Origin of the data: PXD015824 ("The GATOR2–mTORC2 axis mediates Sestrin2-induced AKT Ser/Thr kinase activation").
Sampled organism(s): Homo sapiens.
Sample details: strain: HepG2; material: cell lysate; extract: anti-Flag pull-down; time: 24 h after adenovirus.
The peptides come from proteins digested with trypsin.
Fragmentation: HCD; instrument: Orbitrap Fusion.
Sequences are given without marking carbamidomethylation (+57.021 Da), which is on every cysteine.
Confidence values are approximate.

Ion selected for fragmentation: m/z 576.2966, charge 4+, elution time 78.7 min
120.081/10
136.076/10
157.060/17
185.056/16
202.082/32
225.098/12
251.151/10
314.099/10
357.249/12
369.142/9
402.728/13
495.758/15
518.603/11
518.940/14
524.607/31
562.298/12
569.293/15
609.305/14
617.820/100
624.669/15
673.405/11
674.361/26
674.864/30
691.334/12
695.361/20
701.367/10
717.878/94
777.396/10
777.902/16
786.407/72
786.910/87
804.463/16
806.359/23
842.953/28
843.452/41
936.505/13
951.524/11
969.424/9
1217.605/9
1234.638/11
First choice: SNETSVIHSLPFGEQTFRPR
P(correct): 90%
Modifications: none
Elemental formula: C101H156N30O32
Calculated monoisotopic mass: 2301.1502 Da
Matched intensity: 77%
Bond coverage: 9 of 19
Stretches of unproven order: S1-N2, E3-V6, G13-E14, Q15-R20
Labelled peaks:
617.820,y10 2+
717.878,y12 2+
786.910,y13 2+ iso1
786.407,y13 2+
843.452,y14 2+ iso1
202.082,b2
524.607,y13 3+
674.864,y11 2+ iso1
842.953,y14 2+
674.361,y11 2+
777.902,y13-NH3 2+
185.056,b2-NH3
495.758,y8 2+
569.293,y9 2+
609.305,y10-NH3 2+
402.728,y6 2+
562.298,y14 3+
225.098,int HS
1234.638,y10
314.099,b3-NH3
777.396,y13-H2O 2+
120.081,imm F
251.151,int IH
1217.605,y10-NH3